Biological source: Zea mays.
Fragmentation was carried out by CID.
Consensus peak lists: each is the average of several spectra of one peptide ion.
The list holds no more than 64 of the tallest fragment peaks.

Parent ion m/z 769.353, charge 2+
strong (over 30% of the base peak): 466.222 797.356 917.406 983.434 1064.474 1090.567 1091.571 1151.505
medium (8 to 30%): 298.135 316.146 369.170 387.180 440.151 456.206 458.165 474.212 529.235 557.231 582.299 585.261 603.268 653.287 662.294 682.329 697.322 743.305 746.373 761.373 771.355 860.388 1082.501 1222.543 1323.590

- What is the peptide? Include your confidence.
  DVTASFGYDYMLR (very strong)

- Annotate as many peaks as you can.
  b3-18	298.135
b3	316.146
b4-18	369.170
b4	387.180
b5-18	456.206
b5	474.212
y4	582.299
b6-18	603.268
y11-18^2	653.287
y11^2	662.294
y5	697.322
y6	860.388
y7	917.406
y8	1064.474
y9	1151.505
y10	1222.543
y11	1323.590